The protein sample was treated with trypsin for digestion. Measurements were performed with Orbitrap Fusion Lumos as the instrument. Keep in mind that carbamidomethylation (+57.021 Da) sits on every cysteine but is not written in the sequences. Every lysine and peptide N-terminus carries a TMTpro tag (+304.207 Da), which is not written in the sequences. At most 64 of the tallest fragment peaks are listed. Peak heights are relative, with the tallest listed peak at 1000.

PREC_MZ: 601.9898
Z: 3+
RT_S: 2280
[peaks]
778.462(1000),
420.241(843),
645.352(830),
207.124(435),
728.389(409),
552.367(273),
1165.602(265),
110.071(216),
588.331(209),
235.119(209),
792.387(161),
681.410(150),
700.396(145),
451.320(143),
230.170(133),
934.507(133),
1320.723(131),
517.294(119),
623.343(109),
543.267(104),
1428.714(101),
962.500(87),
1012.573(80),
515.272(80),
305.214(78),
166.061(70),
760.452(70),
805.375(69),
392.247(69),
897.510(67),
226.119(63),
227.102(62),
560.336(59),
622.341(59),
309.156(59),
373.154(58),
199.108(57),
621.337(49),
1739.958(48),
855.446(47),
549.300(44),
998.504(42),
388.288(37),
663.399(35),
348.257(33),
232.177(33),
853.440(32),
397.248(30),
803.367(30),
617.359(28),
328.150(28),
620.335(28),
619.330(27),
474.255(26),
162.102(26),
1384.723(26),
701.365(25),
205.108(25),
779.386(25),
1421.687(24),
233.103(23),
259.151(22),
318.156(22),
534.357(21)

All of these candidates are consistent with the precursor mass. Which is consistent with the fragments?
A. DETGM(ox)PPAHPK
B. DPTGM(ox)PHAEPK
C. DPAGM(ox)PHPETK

Answer: C

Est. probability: 0.99
Fragment matches: 451.32 y1, 552.37 y2, 681.41 y3, 778.46 y4, 1012.57 y6, 1384.72 y10, 420.24 b1, 517.29 b2, 588.33 b3, 645.35 b4, 792.39 b5, 534.36 y2-H2O, 663.40 y3-H2O, 760.45 y4-H2O, 897.51 y5-H2O, 1320.72 y10-CH4SO, 728.39 b5-CH4SO, 962.50 b7-CH4SO, 392.25 a1, 560.34 a3, 617.36 a4, 199.11 internal PE-CO, 207.12 internal PH-CO, 226.12 internal PAG, 227.10 internal PE, 235.12 internal PH, 328.15 internal PET, 373.15 internal PAGM(ox), 110.07 imm(H), 305.21 cleaved tag